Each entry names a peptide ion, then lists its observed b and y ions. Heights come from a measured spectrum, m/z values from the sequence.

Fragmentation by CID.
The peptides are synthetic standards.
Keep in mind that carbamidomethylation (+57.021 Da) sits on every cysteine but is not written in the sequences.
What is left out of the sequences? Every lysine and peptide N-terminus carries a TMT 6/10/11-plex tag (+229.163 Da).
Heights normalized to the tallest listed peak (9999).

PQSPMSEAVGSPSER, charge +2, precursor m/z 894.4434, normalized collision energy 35
304.16=100 [y2] 366.19=100 [y7(2+)] 391.19=100 [y3] 455.28=3798 [b2]
488.25=2199 [y4] 542.31=4399 [b3] 575.28=700 [y5] 632.30=2800 [y6]
639.37=200 [b4] 731.37=1400 [y7] 770.41=1899 [b5] 802.41=6098 [y8]
857.44=1400 [b6] 931.45=800 [y9] 986.48=5698 [b7] 1018.48=1700 [y10]
1057.52=4499 [b8] 1149.52=700 [y11] 1156.59=5400 [b9] 1213.61=1999 [b10]
1246.57=9999 [y12] 1300.64=3999 [b11] 1333.61=3701 [y13] 1461.66=500 [y14]
1484.73=300 [b13] 1613.77=3100 [b14]

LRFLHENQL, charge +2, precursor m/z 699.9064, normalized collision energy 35
343.25=200 [b1] 374.20=100 [y3] 448.79=1800 [b5(2+)] 499.36=700 [b2]
513.31=1700 [b6(2+)] 570.33=3798 [b7(2+)] 634.36=9999 [b8(2+)] 640.30=900 [y5]
646.42=300 [b3] 753.39=100 [y6] 759.51=1200 [b4] 896.57=1300 [b5]
900.46=200 [y7] 1025.61=800 [b6] 1056.56=300 [y8] 1139.65=400 [b7]

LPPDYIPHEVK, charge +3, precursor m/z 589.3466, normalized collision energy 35
343.25=1100 [b1] 371.23=1800 [y4(2+)] 376.28=4199 [y1] 419.75=9999 [y5(2+)]
440.31=100 [b2] 475.34=3401 [y2] 476.29=800 [y6(2+)] 537.36=200 [b3]
557.83=2300 [y7(2+)] 581.83=700 [b8(2+)] 604.39=3401 [y3] 646.35=1700 [b9(2+)]
652.39=3601 [b4] 663.87=100 [y9(2+)] 695.88=700 [b10(2+)] 712.39=3501 [y10(2+)]
741.45=900 [y4] 815.45=2500 [b5] 838.50=2600 [y5] 928.53=5800 [b6]

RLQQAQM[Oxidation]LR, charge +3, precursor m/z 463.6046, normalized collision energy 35
413.76=9999 [b5(2+)] 477.79=9999 [b6(2+)] 551.31=9999 [b7(2+)] 607.85=5000 [b8(2+)]

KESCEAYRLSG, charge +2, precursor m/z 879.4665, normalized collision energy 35
432.26=600 [y4] 546.79=3100 [b5(2+)] 582.31=3798 [b6(2+)] 586.26=400 [y10(2+)]
587.43=3300 [b1] 595.32=900 [y5] 663.84=3100 [b7(2+)] 666.36=8197 [y6]
716.47=3798 [b2] 741.89=8100 [b8(2+)] 795.40=700 [y7] 798.43=1600 [b9(2+)]
803.50=1000 [b3] 841.95=9999 [b10(2+)] 955.43=900 [y8] 963.53=700 [b4]
1042.46=5497 [y9] 1092.58=5200 [b5] 1163.61=1600 [b6] 1171.50=2800 [y10]
1326.68=1300 [b7]

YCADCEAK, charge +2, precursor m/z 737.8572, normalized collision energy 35
376.28=3999 [y1] 393.23=5600 [b1] 447.31=9999 [y2] 461.73=1000 [y6(2+)]
541.74=300 [y7(2+)] 553.26=3601 [b2] 576.36=2099 [y3] 624.30=3100 [b3]
739.33=100 [b4] 851.41=2800 [y5] 899.36=1700 [b5] 922.45=2800 [y6]
1028.40=6098 [b6] 1082.48=8197 [y7] 1099.44=4399 [b7]